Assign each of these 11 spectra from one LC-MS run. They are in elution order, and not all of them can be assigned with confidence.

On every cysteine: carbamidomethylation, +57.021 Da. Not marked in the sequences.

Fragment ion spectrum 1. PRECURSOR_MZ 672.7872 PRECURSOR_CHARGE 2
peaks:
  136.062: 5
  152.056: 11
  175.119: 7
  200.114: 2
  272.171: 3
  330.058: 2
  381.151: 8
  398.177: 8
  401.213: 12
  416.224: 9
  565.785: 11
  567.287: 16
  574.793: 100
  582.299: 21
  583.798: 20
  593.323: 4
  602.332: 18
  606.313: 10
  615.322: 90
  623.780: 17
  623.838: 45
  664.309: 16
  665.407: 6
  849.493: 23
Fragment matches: nothing assigned
Sequence: none found

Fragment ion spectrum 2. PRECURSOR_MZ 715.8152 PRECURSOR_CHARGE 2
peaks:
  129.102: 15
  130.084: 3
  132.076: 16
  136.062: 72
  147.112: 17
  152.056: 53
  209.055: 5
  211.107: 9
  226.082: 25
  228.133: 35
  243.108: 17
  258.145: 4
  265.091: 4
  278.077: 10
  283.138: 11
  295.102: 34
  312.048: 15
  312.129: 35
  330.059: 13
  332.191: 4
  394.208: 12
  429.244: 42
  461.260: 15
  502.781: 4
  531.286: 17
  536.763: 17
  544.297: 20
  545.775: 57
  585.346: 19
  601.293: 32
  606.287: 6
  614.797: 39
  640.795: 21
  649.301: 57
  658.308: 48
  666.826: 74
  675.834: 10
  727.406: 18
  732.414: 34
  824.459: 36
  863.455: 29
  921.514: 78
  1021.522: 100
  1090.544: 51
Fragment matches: {"y1": 147.112, "y3": 332.191, "y4": 429.244, "y5": 585.346, "y6": 732.414, "y7": 863.455, "y9": 1021.522, "b2": 243.108, "y1-H2O": 129.102, "y1-NH3": 130.084, "y2-NH3": 258.145, "y10-H3PO4": 1090.544, "y10-H3PO4(2+)": 545.775, "b2-NH3": 226.082, "b3-H3PO4": 312.129, "precursor-H3PO4(2+)": 666.826, "int PGQ": 283.138}
Sequence: NQS[+79.9663]GTMFRPGQK
Estimated confidence: confident

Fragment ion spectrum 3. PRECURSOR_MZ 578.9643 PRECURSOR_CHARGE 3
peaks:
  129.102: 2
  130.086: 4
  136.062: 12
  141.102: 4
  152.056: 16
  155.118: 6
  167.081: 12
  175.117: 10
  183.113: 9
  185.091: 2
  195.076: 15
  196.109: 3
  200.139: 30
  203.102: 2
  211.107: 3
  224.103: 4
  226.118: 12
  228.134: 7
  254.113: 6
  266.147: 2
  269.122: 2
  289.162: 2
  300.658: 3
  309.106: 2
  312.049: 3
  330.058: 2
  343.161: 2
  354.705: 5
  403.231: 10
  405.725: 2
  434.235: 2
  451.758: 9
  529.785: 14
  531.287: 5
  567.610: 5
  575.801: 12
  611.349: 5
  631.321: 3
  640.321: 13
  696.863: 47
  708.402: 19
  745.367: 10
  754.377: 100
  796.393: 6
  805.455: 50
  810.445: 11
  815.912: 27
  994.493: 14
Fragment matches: {"y1": 175.117, "y9(2+)": 640.321, "y11(2+)": 754.377, "b3": 228.134, "b8": 810.445, "b8(2+)": 405.725, "y9-H2O(2+)": 631.321, "y11-H2O(2+)": 745.367, "a3": 200.139, "int GGLD": 343.161}
Sequence: LGGLDTRPHY[+79.9663]ITRR
Estimated confidence: tentative
Competing matches: LGGLDT[+79.9663]RPHYITRR [doubtful]; LGGLDTRPHYIT[+79.9663]RR [doubtful]

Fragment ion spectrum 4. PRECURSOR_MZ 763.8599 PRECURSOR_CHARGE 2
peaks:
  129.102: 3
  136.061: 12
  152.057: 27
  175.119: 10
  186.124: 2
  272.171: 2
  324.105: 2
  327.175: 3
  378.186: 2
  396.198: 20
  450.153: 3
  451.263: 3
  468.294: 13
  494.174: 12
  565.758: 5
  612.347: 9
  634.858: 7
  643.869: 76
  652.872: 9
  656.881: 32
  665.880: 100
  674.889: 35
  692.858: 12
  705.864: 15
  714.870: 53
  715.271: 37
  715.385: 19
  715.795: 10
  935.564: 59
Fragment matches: {"y1": 175.119, "y4": 468.294, "y6": 612.347, "y9": 935.564, "b2": 324.105, "y4-NH3": 451.263, "b3-H3PO4": 327.175, "b4-H3PO4": 494.174, "precursor-H3PO4(2+)": 714.870}
Sequence: RS[+79.9663]TS[+79.9663]PIIGSPPVR
Estimated confidence: fairly confident
Competing matches: RST[+79.9663]S[+79.9663]PIIGSPPVR [doubtful]

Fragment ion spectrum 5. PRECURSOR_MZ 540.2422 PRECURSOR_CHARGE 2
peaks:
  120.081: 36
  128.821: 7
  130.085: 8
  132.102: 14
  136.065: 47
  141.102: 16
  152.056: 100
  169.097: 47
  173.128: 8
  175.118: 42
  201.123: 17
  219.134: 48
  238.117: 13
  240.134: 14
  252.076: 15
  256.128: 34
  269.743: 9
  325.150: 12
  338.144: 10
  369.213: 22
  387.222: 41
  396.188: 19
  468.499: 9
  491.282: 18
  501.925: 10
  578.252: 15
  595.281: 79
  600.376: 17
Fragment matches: nothing assigned
Sequence: no confident match

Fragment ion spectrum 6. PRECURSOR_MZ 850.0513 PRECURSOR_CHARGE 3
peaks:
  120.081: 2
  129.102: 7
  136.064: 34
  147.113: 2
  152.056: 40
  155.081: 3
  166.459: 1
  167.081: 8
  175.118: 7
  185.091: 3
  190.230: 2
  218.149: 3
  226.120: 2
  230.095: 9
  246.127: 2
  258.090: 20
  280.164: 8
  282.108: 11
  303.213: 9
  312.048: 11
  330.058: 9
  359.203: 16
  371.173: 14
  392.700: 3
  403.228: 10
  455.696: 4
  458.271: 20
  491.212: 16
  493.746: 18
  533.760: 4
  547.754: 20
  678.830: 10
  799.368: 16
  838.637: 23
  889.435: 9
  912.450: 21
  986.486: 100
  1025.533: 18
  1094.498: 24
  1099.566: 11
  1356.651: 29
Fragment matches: {"y1": 175.118, "y3": 359.203, "y4": 458.271, "y8": 889.435, "y9": 986.486, "y9(2+)": 493.746, "y10": 1099.566, "y12": 1356.651, "y12(2+)": 678.830, "y7-H2O(2+)": 392.700, "b2-H3PO4": 167.081, "b3-H3PO4": 282.108, "b8-H3PO4(2+)": 455.696, "b9-H3PO4(2+)": 491.212, "b10-H3PO4": 1094.498, "b10-H3PO4(2+)": 547.754, "int PS": 185.091, "int PQ": 226.120, "int PC-CO": 230.095, "int PC": 258.090, "int LPC": 371.173}
Sequence: S[+79.9663]PDSCRPQALPCLPSTQDVPSR
Estimated confidence: fairly confident
Competing matches: SPDS[+79.9663]CRPQALPCLPSTQDVPSR [doubtful]

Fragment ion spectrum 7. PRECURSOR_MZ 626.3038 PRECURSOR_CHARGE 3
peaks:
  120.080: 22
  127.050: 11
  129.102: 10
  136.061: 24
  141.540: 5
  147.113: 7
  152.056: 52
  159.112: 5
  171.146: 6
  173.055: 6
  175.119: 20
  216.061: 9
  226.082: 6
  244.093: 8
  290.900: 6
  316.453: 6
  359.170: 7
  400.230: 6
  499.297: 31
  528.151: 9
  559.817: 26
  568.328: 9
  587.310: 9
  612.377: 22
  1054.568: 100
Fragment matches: nothing assigned
Sequence: unassigned

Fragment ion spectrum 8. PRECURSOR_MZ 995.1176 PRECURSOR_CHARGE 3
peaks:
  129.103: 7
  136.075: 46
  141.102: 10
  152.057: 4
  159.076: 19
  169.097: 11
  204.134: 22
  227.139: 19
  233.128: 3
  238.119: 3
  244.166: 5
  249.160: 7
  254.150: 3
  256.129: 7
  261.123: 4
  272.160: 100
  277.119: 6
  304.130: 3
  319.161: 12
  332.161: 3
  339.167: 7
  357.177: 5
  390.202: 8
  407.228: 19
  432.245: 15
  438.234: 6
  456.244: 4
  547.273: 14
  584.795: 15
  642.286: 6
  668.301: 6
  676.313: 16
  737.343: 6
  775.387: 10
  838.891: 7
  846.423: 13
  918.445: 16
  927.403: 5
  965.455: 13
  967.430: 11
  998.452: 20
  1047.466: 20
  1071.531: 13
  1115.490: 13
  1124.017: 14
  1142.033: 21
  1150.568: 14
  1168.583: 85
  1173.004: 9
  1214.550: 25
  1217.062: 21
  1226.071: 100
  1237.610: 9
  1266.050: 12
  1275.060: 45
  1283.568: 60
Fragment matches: {"y2": 204.134, "y3": 319.161, "y4": 432.245, "y5": 547.273, "y6": 676.313, "y7": 775.387, "y8": 846.423, "y10": 1071.531, "y11": 1168.583, "y11(2+)": 584.795, "y12(2+)": 668.301, "y17(2+)": 967.430, "y23(2+)": 1275.060, "b2": 159.076, "b3": 272.160, "y1-H2O": 129.103, "y11-H2O": 1150.568, "y12-H3PO4": 1237.610, "y17-H3PO4(2+)": 918.445, "y18-H3PO4(2+)": 998.452, "y21-H3PO4(2+)": 1142.033, "y23-H3PO4(2+)": 1226.071, "y23-H2O(2+)": 1266.050, "b3-H2O": 254.150, "a3": 244.166, "int PA-CO": 141.102, "int PA": 169.097, "int YP-CO": 233.128, "int PAS-H2O": 238.119, "int PAS": 256.129, "int YP": 261.123, "int YPA": 332.161, "int PAST": 357.177, "int PASTV": 456.244, "Imm-Y": 136.075}
Sequence: TGLYPASTVCPTREDS[+79.9663]PPQAVEDLDGK
Estimated confidence: fairly confident

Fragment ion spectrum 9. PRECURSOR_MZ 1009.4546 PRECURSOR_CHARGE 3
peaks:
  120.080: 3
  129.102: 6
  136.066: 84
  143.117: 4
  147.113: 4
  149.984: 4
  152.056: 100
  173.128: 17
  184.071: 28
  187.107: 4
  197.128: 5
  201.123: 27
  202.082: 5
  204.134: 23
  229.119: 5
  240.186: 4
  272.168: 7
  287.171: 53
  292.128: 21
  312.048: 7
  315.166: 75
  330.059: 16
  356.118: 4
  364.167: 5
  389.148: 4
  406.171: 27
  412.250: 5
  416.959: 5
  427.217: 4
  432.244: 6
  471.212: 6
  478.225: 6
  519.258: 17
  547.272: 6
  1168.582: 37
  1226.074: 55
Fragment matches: nothing assigned
Sequence: no reliable match

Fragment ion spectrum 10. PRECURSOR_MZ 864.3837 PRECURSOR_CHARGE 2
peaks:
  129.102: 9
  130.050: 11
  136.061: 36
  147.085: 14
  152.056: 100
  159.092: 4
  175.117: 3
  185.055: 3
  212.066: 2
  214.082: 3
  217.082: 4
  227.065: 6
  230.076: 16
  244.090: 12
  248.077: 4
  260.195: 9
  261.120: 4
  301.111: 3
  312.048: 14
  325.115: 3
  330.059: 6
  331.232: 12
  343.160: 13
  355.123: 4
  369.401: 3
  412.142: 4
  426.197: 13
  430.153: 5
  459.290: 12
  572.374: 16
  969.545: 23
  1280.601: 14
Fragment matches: {"y2": 260.195, "y3": 331.232, "y4": 459.290, "y5": 572.374, "y8": 969.545, "y11": 1280.601, "y1-H2O": 129.102, "b3-H2O": 214.082, "b4-H2O": 301.111, "b5-H2O": 430.153, "Imm-W": 159.092}
Sequence: SSGSEGSS[+79.9663]PNWLQALK
Estimated confidence: leaning
Competing matches: SSGSEGS[+79.9663]SPNWLQALK [doubtful]

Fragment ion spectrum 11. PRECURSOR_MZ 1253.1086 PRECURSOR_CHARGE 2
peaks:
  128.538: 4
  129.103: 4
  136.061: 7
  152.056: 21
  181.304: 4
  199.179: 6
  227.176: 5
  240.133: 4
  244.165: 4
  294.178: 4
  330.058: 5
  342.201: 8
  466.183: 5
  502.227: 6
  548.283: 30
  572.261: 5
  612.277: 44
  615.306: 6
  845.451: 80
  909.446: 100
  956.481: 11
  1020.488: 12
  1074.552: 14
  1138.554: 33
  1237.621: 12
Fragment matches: {"y2": 294.178, "y5": 612.277, "y8": 909.446, "y10": 1138.554, "y11": 1237.621, "b2": 227.176, "b3": 342.201, "y1-H2O": 129.103, "y5-CH4SO": 548.283, "y8-CH4SO": 845.451, "y9-NH3": 1020.488, "y10-CH4SO": 1074.552, "b6-H3PO4": 615.306, "a2": 199.179}
Sequence: LLDFGS[+79.9663]LSNLQVTQPTVGM[+15.9949]NFK
Estimated confidence: tentative
Competing matches: LLDFGSLS[+79.9663]NLQVTQPTVGM[+15.9949]NFK [doubtful]

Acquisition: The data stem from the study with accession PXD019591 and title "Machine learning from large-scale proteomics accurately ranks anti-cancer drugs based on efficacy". The sample under study is from Homo sapiens. Recorded for this sample: material: cancer cell line. For digestion, trypsin was used. The mass spectrometer was Q Exactive Plus.